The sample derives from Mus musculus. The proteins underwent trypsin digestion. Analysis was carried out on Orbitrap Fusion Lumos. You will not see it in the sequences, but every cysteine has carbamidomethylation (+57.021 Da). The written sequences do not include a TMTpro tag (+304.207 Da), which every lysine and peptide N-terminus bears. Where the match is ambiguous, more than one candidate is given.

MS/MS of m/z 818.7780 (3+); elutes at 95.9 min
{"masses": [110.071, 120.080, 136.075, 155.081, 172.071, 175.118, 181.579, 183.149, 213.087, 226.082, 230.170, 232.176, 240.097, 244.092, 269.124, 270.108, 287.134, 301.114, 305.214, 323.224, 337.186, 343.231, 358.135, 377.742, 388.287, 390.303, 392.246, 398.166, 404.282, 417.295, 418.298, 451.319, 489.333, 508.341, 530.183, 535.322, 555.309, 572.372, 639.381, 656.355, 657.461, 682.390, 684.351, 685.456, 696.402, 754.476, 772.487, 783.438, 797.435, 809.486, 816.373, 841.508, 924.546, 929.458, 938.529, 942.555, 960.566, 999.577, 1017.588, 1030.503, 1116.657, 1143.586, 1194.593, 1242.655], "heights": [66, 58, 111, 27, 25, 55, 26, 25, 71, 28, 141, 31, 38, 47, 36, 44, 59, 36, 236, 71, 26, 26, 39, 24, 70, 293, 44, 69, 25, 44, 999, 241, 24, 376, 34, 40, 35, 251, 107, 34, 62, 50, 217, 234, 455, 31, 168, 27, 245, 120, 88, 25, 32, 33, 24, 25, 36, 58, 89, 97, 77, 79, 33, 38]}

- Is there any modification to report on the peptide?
  No modification to report.

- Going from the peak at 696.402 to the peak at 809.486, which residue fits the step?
  The gap equals 113.084 and corresponds to leucine or isoleucine (L/I), which has a residue mass of 113.084.

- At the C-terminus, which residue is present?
  K, that is, lysine.

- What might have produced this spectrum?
  IPGISSTGVGDGGNELGMGK 99%

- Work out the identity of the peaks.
  b1 at 418.298; y4 at 696.402; y2 at 508.341; a1 at 390.303; b3 at 572.372; y1 at 451.319; tag ion at 305.214; b4 at 685.456; b5 at 772.487; y5 at 809.486; y3 at 639.381; b8 at 1017.588; b9 at 1116.657; a4 at 657.461; b8-H2O at 999.577; internal NE at 244.092; internal GGNE at 358.135; internal GNE at 301.114; b7 at 960.566; b5-H2O at 754.476; internal NE-H2O at 226.082; internal PG at 155.081; b6-H2O at 841.508; internal GN at 172.071; b7-H2O at 942.555; y6 at 938.529

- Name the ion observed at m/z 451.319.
  At m/z 451.319 the ion is y1, which denotes the last residue (K), charge 1+.

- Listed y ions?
  y1, y2, y3, y4, y5 and y6.